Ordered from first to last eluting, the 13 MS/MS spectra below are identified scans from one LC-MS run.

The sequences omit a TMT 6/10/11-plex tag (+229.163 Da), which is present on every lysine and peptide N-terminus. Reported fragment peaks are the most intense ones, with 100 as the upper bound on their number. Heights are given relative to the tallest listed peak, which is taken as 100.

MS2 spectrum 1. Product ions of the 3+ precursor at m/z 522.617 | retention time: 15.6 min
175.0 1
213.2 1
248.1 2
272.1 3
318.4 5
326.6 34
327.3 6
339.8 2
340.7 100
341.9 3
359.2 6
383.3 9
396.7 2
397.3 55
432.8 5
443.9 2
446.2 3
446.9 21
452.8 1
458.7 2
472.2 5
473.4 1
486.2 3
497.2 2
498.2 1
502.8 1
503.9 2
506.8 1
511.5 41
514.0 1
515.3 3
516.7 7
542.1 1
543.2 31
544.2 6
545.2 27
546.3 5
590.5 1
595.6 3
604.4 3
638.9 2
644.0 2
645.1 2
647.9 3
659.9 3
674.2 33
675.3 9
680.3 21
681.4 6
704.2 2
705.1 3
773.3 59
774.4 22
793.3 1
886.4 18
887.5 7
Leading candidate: QNAHIVEWSPR [confident]
Formula: C67[13C]4H109N20[15N]O19; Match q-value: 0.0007; Protein match: p21-activated protein kinase-interacting protein 1 (PAK1IP1, Q9NWT1); Location: 165-175; Measured neutral mass: 1564.829 Da; Stretches of unproven order: Q1-N2, P10-R11
Assigned peaks: [(272.1, "y2+"), (340.7, "b4++"), (359.2, "y3+"), (397.3, "b5++"), (446.9, "b6++"), (472.2, "b2+"), (511.5, "b7++"), (515.3, "a3+"), (543.2, "b3+"), (544.2, "b3+ isotope"), (545.2, "y4+"), (546.3, "y4+ isotope"), (604.4, "b8++"), (647.9, "b9++"), (674.2, "y5+"), (675.3, "y5+ isotope"), (680.3, "b4+"), (681.4, "b4+ isotope"), (773.3, "y6+"), (774.4, "y6+ isotope"), (886.4, "y7+"), (887.5, "y7+ isotope")]

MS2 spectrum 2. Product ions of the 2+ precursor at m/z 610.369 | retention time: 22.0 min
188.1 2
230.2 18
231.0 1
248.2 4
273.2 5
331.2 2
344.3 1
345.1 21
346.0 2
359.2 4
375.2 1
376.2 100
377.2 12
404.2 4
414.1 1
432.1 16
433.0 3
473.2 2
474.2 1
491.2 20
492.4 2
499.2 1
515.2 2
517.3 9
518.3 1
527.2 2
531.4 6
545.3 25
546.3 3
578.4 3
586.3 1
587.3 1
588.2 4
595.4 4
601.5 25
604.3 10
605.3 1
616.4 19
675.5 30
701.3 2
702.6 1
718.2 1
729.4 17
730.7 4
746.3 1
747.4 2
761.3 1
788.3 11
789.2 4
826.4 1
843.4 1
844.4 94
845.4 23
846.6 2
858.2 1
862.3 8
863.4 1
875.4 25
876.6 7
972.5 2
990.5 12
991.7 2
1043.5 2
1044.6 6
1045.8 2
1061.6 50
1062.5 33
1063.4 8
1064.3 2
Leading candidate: DSLALDK [confident]
Formula: C48[13C]8H96N10[15N]2O17; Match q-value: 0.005; Protein match: Zinc finger CCCH domain-containing protein 13 (ZC3H13, Q5T200); Location: 1408-1414; Measured neutral mass: 1218.723 Da; Stretches of unproven order: none
Assigned peaks: [(345.1, "b1+"), (359.2, "y1-NH3+"), (376.2, "y1+"), (377.2, "y1+ isotope"), (404.2, "a2+"), (432.1, "b2+"), (433.0, "b2+ isotope"), (491.2, "y2+"), (492.4, "y2+ isotope"), (517.3, "a3+"), (527.2, "b3-H2O+"), (545.3, "b3+"), (546.3, "b3+ isotope"), (601.5, "p-H2O++"), (604.3, "y3+"), (605.3, "y3+ isotope"), (616.4, "b4+"), (675.5, "y4+"), (729.4, "b5+"), (788.3, "y5+"), (789.2, "y5+ isotope"), (844.4, "b6+"), (845.4, "b6+ isotope"), (875.4, "y6+"), (876.6, "y6+ isotope")]

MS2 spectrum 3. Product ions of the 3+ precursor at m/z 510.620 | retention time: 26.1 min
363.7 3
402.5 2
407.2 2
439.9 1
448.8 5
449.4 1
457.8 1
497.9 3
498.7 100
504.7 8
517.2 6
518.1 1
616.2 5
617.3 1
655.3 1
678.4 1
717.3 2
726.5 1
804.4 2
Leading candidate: TLPNASTVDNIR [fairly confident]
Formula: C62[13C]4H113N18[15N]O22; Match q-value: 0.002; Protein match: DNA mismatch repair protein Mlh1 (MLH1, P40692); Location: 206-217; Measured neutral mass: 1528.838 Da; Stretches of unproven order: T1-A5, D9-R12
Assigned peaks: [(363.7, "b5++"), (448.8, "b7-H2O++"), (498.7, "b8-H2O++"), (504.7, "p-H2O+++"), (517.2, "y4+"), (518.1, "y4+ isotope"), (616.2, "y5+"), (617.3, "y5+ isotope"), (717.3, "y6+"), (804.4, "y7+")]

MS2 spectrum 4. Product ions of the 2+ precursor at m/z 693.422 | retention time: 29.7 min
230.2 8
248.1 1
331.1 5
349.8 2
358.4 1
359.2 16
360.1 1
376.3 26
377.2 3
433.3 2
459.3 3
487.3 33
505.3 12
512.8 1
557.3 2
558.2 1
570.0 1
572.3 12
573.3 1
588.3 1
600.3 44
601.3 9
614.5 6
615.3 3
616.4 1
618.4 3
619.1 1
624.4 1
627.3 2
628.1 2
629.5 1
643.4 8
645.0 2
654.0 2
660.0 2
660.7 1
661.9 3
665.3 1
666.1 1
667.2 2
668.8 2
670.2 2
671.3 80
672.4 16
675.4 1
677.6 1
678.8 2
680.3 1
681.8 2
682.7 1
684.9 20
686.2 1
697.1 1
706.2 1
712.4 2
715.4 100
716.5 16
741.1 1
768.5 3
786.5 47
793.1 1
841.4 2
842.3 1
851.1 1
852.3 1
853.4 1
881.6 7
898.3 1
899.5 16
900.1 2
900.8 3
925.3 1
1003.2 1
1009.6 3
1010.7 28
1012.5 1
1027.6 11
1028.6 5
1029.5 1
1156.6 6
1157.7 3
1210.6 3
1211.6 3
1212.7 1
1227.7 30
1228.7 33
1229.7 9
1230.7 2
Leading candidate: EQLAPLEK [confident]
Formula: C57[13C]8H110N12[15N]2O18; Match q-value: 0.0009; Protein match: Calcium uniporter protein, mitochondrial (MCU, Q8NE86); Location: 212-219; Measured neutral mass: 1384.829 Da; Stretches of unproven order: none
Assigned peaks: [(331.1, "a1+"), (359.2, "b1+"), (360.1, "b1+ isotope"), (376.3, "y1+"), (377.2, "y1+ isotope"), (459.3, "a2+"), (487.3, "b2+"), (505.3, "y2+"), (572.3, "a3+"), (600.3, "b3+"), (601.3, "b3+ isotope"), (618.4, "y3+"), (643.4, "a4+"), (671.3, "b4+"), (672.4, "b4+ isotope"), (715.4, "y4+"), (716.5, "y4+ isotope"), (786.5, "y5+"), (899.5, "y6+"), (1009.6, "y7-H2O+"), (1010.7, "b7+ or y7-NH3+"), (1027.6, "y7+"), (1028.6, "y7+ isotope")]

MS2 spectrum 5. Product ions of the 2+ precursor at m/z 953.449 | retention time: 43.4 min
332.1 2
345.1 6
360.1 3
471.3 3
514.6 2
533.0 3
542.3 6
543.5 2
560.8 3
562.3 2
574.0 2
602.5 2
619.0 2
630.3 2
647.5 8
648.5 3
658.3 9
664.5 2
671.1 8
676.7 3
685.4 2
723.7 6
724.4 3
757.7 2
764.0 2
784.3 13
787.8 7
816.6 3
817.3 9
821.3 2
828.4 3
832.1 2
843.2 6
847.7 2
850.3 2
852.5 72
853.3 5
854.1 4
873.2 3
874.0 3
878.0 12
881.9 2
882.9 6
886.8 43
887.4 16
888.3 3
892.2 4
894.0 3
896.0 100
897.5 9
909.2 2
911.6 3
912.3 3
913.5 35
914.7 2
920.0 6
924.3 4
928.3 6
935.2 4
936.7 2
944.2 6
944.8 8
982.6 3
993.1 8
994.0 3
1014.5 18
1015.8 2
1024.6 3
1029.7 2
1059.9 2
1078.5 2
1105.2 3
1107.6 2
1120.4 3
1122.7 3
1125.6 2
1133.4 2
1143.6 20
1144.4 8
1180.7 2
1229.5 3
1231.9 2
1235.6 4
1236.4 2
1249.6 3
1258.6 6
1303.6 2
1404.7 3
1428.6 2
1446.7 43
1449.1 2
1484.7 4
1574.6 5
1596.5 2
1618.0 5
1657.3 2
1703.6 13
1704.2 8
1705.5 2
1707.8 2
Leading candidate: QLAELETEDGMQESP [confident]
Formula: C76[13C]4H129N18[15N]O32S; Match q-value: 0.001; Protein match: Myotubularin-related protein 9 (MTMR9, Q96QG7); Location: 535-549; Measured neutral mass: 1904.883 Da; Stretches of unproven order: Q1-L2, G10-M11, S14-P15
Assigned peaks: [(332.1, "y3+"), (471.3, "b2+"), (542.3, "b3+"), (630.3, "y6-H2O+"), (784.3, "b5+"), (892.2, "y8+"), (913.5, "b6+"), (914.7, "b6+ isotope"), (993.1, "y9+"), (994.0, "y9+ isotope"), (1014.5, "b7+"), (1125.6, "b8-H2O+"), (1143.6, "b8+"), (1144.4, "b8+ isotope"), (1235.6, "y11+"), (1258.6, "b9+"), (1428.6, "b11-H2O+"), (1446.7, "b11+"), (1574.6, "b12+"), (1703.6, "b13+")]

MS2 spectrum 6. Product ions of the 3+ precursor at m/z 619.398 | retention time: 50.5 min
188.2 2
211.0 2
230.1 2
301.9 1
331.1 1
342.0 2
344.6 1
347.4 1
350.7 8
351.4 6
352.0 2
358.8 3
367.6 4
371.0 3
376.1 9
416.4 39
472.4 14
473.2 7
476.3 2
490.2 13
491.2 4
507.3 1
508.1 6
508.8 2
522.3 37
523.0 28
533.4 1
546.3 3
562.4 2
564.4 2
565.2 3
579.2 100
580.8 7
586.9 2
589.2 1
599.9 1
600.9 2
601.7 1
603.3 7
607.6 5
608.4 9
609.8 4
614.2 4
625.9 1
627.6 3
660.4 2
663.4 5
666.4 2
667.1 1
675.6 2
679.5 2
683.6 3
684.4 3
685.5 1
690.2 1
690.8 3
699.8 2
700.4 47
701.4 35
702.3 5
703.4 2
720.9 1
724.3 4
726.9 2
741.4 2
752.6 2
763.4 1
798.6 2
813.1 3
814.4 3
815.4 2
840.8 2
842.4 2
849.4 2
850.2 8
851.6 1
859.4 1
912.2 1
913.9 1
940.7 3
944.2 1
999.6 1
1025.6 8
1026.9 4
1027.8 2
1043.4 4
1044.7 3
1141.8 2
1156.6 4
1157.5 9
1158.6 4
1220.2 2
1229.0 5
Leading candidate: KEDIVIPLNK [confident]
Formula: C77[13C]12H153N16[15N]3O22; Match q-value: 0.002; Protein match: Isoform 2 of Uncharacterized protein C9orf85 (C9orf85, Q96MD7-1); Location: 102-111; Measured neutral mass: 1855.172 Da; Stretches of unproven order: K1-E2, I4-V5
Assigned peaks: [(350.7, "y4++"), (358.8, "b2++"), (376.1, "y1+"), (416.4, "b3++"), (472.4, "y2-H2O+ or b4++"), (490.2, "y2+"), (491.2, "y2+ isotope"), (522.3, "b5++"), (579.2, "b6++"), (603.3, "y3+"), (700.4, "y4+"), (814.4, "b3-NH3+"), (815.4, "b3-NH3+ isotope"), (1156.6, "b6+")]

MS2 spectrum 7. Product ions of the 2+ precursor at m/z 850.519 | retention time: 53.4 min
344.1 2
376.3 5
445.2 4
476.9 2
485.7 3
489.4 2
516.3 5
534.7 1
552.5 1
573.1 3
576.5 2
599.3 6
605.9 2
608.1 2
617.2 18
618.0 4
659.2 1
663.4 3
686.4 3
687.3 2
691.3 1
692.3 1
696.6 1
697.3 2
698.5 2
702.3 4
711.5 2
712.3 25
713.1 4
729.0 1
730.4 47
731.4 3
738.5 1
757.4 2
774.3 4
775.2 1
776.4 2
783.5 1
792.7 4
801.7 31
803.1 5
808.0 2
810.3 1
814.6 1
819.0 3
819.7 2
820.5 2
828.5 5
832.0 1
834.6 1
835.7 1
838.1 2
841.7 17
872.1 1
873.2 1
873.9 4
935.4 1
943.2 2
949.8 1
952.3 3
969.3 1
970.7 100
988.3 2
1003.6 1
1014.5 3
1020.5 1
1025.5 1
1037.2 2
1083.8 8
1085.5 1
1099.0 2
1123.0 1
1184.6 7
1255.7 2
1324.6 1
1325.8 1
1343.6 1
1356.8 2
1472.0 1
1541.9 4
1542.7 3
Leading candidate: NTATIPPISSLK [confident]
Formula: C71[13C]8H136N16[15N]2O22; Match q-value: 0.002; Protein match: Protein MMS22-like (MMS22L, Q6ZRQ5); Location: 1055-1066; Measured neutral mass: 1699.023 Da; Stretches of unproven order: N1-T2, P6-I8, S9-L11
Assigned peaks: [(376.3, "y1+"), (445.2, "b2+"), (485.7, "y7++"), (516.3, "b3+"), (599.3, "b4-H2O+"), (617.2, "b4+"), (618.0, "b4+ isotope"), (663.4, "y4+"), (702.3, "a5+"), (712.3, "b5-H2O+"), (730.4, "b5+"), (731.4, "b5+ isotope"), (841.7, "p-H2O++"), (970.7, "y7+"), (1083.8, "y8+"), (1184.6, "y9+"), (1255.7, "y10+")]

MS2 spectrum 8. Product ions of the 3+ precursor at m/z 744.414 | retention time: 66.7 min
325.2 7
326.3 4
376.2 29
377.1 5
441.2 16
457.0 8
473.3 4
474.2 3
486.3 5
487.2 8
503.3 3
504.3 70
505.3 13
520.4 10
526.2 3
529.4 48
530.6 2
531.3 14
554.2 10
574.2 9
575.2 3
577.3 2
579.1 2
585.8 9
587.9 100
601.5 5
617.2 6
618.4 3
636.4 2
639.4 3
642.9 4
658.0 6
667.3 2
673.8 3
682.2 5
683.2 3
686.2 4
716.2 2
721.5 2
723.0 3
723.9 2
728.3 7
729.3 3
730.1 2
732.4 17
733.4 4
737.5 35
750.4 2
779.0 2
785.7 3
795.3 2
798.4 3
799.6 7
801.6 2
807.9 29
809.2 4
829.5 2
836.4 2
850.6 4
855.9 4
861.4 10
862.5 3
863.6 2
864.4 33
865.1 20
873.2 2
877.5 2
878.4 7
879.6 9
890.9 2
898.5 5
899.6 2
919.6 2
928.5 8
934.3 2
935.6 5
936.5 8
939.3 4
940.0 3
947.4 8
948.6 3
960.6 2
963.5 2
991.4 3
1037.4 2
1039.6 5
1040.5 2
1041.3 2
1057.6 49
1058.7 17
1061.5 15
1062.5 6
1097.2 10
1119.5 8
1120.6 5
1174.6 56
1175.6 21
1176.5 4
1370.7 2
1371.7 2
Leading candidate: NTEYPLNLPVEDIQK [confident]
Formula: C95[13C]8H165N21[15N]2O31; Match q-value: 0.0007; Protein match: MORC family CW-type zinc finger protein 3 (MORC3, Q14149); Location: 390-404; Measured neutral mass: 2230.220 Da; Stretches of unproven order: N1-E3, Y4-L6
Assigned peaks: [(376.2, "y1+"), (377.1, "y1+ isotope"), (486.3, "y2-H2O+"), (487.2, "y2-NH3+"), (504.3, "y2+"), (505.3, "y2+ isotope"), (520.4, "y7-H2O++"), (529.4, "y7++"), (531.3, "b7++"), (574.2, "b3+"), (575.2, "b3+ isotope"), (585.8, "y8++"), (587.9, "b8++"), (642.9, "y9++"), (732.4, "y4+"), (733.4, "y4+ isotope"), (750.4, "b11++"), (807.9, "b12++"), (829.5, "y12++"), (861.4, "y5+"), (862.5, "y5+ isotope"), (864.4, "b13++"), (928.5, "b14++"), (947.4, "b6+"), (960.6, "y6+"), (1057.6, "y7+"), (1058.7, "y7+ isotope"), (1061.5, "b7+"), (1062.5, "b7+ isotope"), (1174.6, "b8+"), (1175.6, "b8+ isotope"), (1370.7, "b10+"), (1371.7, "b10+ isotope")]

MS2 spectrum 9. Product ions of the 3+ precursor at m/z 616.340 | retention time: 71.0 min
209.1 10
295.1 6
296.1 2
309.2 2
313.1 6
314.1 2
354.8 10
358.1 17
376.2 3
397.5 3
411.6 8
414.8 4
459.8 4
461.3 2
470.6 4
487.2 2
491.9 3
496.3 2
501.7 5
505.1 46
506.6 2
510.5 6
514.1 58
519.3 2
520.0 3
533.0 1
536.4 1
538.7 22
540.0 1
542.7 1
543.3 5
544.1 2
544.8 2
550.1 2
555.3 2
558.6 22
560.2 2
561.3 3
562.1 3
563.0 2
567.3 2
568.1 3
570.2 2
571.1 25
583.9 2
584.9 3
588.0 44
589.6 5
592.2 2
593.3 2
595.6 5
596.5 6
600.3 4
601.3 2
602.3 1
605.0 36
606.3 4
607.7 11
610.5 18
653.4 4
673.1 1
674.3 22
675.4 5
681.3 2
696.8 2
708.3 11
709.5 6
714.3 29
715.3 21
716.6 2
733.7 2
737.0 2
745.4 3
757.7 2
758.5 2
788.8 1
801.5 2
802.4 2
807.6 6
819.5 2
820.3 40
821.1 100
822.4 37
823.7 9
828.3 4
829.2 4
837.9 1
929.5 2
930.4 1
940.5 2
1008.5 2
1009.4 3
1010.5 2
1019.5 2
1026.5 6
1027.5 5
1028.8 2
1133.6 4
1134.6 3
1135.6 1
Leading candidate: AIFM(+15.99)IPTNPPPTFR [confident]
Formula: C84[13C]4H136N19[15N]O21S; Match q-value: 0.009; Measured neutral mass: 1845.998 Da; Stretches of unproven order: A1-F3, P9-R14
Assigned peaks: [(354.8, "b4++"), (358.1, "y6++"), (414.8, "y7++"), (514.1, "y9++"), (543.3, "b3-H2O+"), (544.1, "b3-H2O+ isotope"), (561.3, "b3+"), (567.3, "b8++"), (610.5, "p-H2O+++"), (708.3, "b4+"), (709.5, "b4+ isotope"), (714.3, "y6+"), (821.1, "b5+"), (828.3, "y7+"), (929.5, "y8+"), (930.4, "y8+ isotope"), (1026.5, "y9+"), (1027.5, "y9+ isotope"), (1133.6, "b8+"), (1134.6, "b8+ isotope")]

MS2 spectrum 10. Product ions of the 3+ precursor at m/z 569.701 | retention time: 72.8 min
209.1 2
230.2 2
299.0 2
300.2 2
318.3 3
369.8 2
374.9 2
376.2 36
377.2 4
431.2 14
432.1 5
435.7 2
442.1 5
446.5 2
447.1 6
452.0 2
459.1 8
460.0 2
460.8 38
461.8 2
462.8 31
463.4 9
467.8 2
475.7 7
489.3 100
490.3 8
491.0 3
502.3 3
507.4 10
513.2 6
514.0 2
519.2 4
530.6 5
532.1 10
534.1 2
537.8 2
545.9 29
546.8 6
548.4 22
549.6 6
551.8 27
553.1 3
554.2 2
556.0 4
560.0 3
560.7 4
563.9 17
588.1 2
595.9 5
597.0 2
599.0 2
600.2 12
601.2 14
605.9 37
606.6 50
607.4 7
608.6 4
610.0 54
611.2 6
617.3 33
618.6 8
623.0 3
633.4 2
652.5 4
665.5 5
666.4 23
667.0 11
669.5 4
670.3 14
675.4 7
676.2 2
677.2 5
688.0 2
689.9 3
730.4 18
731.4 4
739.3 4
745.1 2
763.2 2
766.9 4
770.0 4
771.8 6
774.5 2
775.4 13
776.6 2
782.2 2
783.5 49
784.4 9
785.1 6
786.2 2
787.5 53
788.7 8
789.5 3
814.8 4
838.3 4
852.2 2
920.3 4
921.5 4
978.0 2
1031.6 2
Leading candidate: VIEVLHGLQLK [confident]
Formula: C74[13C]8H141N17[15N]2O19; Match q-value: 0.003; Protein match: PHD finger protein 20 (PHF20, Q9BVI0); Location: 752-762; Measured neutral mass: 1706.081 Da; Stretches of unproven order: E3-V4
Assigned peaks: [(376.2, "y1+"), (377.2, "y1+ isotope"), (460.8, "b6++"), (462.8, "y6++"), (489.3, "y2+"), (490.3, "y2+ isotope"), (545.9, "b8++"), (563.9, "p-H2O+++"), (600.2, "y3-NH3+"), (610.0, "b9++"), (617.3, "y3+"), (633.4, "y9++"), (666.4, "b10++"), (670.3, "b4+"), (689.9, "y10++"), (730.4, "y4+"), (731.4, "y4+ isotope"), (783.5, "b5+"), (784.4, "b5+ isotope"), (787.5, "y5+")]

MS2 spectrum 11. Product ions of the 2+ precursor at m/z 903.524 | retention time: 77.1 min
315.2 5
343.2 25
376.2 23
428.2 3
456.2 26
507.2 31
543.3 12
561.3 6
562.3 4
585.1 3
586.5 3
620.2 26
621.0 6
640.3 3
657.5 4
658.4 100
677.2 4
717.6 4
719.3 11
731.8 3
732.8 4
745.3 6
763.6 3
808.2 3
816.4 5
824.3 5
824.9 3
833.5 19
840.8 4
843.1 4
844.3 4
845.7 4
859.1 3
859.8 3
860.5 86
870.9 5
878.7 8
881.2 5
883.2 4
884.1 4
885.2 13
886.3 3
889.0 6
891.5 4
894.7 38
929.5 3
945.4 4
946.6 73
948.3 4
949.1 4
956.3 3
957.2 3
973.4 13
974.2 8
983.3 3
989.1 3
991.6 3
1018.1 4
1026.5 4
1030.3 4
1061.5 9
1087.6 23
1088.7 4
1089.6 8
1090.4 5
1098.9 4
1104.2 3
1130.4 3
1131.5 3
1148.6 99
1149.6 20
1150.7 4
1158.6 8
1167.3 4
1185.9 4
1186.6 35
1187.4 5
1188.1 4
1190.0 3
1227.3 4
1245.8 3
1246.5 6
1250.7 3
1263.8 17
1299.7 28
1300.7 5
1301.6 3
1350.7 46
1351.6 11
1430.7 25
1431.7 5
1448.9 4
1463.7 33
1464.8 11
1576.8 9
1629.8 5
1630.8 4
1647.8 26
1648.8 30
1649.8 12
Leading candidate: LLSDSDLNVLMK [confident]
Formula: C74[13C]8H142N16[15N]2O24S; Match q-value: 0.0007; Protein match: Armadillo repeat-containing protein 8 (ARMC8, Q8IUR7); Location: 519-530; Measured neutral mass: 1805.033 Da; Stretches of unproven order: none
Assigned peaks: [(315.2, "a1+"), (343.2, "b1+"), (376.2, "y1+"), (456.2, "b2+"), (507.2, "y2+"), (543.3, "b3+"), (620.2, "y3+"), (640.3, "b4-H2O+"), (658.4, "b4+"), (719.3, "y4+"), (745.3, "b5+"), (816.4, "y5-NH3+"), (833.5, "y5+"), (860.5, "b6+"), (894.7, "p-H2O++"), (929.5, "y6-NH3+"), (946.6, "y6+"), (973.4, "b7+"), (974.2, "b7+ isotope"), (1061.5, "y7+"), (1087.6, "b8+"), (1088.7, "b8+ isotope"), (1131.5, "y8-NH3+"), (1148.6, "y8+"), (1149.6, "y8+ isotope"), (1158.6, "a9+"), (1186.6, "b9+"), (1263.8, "y9+"), (1299.7, "b10+"), (1300.7, "b10+ isotope"), (1350.7, "y10+"), (1351.6, "y10+ isotope"), (1430.7, "b11+"), (1431.7, "b11+ isotope"), (1463.7, "y11+"), (1464.8, "y11+ isotope")]

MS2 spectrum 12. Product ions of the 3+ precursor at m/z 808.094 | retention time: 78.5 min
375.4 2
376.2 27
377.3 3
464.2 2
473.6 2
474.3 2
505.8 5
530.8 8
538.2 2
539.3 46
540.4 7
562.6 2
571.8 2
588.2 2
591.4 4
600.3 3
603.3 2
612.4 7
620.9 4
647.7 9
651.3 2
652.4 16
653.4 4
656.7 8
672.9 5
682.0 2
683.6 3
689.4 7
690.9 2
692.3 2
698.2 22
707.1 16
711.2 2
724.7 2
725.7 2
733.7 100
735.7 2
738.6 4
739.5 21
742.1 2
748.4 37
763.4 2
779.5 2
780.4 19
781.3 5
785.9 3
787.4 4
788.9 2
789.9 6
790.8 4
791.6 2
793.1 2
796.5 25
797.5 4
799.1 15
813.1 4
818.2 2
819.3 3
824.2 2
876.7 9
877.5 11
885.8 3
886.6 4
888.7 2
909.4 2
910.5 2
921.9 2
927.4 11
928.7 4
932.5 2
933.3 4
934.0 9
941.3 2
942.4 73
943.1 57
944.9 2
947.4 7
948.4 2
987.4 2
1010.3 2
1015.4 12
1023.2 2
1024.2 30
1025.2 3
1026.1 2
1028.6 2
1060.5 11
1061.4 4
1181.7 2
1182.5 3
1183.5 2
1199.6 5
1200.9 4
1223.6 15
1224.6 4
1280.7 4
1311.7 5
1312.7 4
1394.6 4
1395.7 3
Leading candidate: NMLTEELYGNTFQLYK [confident]
Formula: C105[13C]8H174N22[15N]2O32S; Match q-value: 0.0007; Protein match: Pumilio homolog 3 (PUM3, Q15397); Location: 269-284; Measured neutral mass: 2421.260 Da; Stretches of unproven order: N1-T4
Assigned peaks: [(376.2, "y1+"), (377.3, "y1+ isotope"), (464.2, "y5++"), (530.8, "b7++"), (539.3, "y2+"), (540.4, "y2+ isotope"), (600.3, "y8++"), (652.4, "y3+"), (653.4, "y3+ isotope"), (689.4, "b4+"), (698.2, "b10++"), (739.5, "b11-H2O++"), (748.4, "b11++"), (780.4, "y4+"), (781.3, "y4+ isotope"), (927.4, "y5+"), (942.4, "b14++"), (947.4, "b6+"), (948.4, "b6+ isotope"), (1024.2, "b15++"), (1060.5, "b7+"), (1061.4, "b7+ isotope"), (1199.6, "y8+"), (1223.6, "b8+"), (1224.6, "b8+ isotope"), (1280.7, "b9+"), (1394.6, "b10+"), (1395.7, "b10+ isotope")]

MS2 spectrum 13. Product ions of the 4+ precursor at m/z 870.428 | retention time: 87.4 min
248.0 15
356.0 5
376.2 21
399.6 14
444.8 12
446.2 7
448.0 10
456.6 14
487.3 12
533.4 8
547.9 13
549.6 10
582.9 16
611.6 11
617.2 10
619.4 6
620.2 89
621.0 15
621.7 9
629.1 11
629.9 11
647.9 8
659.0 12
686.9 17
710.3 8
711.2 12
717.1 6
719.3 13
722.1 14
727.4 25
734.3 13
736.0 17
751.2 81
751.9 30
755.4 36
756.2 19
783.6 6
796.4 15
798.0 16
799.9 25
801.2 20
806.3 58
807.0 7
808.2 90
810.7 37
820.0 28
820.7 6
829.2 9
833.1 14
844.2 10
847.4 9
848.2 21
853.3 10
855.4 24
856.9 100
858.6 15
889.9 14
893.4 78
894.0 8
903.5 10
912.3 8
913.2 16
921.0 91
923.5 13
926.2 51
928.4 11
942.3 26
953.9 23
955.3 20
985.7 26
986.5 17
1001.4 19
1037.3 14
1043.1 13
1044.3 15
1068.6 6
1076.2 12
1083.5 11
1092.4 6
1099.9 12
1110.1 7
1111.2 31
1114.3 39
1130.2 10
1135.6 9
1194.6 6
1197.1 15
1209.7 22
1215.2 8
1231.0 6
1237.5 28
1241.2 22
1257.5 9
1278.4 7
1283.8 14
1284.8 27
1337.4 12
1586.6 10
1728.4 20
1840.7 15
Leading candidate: SQALGNQNSENEILLEGDDDTLSSVDEK [confident]
Formula: C138[13C]8H238N36[15N]2O59; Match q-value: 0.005; Protein match: Lipopolysaccharide-responsive and beige-like anchor protein (LRBA, P50851); Location: 2042-2069; Measured neutral mass: 3477.683 Da; Stretches of unproven order: S1-Q7, N8-E10, N11-E12, G17-T21, D26-E27
Assigned peaks: [(376.2, "y1+"), (487.3, "y2-H2O+"), (620.2, "y3+"), (621.0, "y3+ isotope"), (719.3, "y4+"), (751.2, "b12++"), (755.4, "y12++"), (806.3, "y5+"), (820.0, "y13++"), (855.4, "b14-H2O++"), (893.4, "y6+"), (921.0, "b15++"), (928.4, "b7+"), (985.7, "b16++"), (1111.2, "y18++"), (1237.5, "b21++"), (1337.4, "b23++ or y10+")]

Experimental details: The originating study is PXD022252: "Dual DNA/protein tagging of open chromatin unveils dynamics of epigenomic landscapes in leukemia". The biological material was derived from Homo sapiens. The study introduces iDAPT, a combined transposase/peroxidase method that tags DNA and proteins at accessible chromatin, and uses iDAPT-MS to identify proteins bound to open chromatin. It was applied to human leukemia cell lines, including granulocytic differentiation of acute promyelocytic leukemia cells. Conditions are multiplexed by TMT labelling within each run. Sample details: material: nuclear lysate; extract: streptavidin enrichment of biotin-tagged chromatin proteins. The proteins underwent trypsin digestion. Mass spectrometer: LTQ Orbitrap. Fragmentation method: CID. MS2 resolution: low (0.5 m/z tolerance).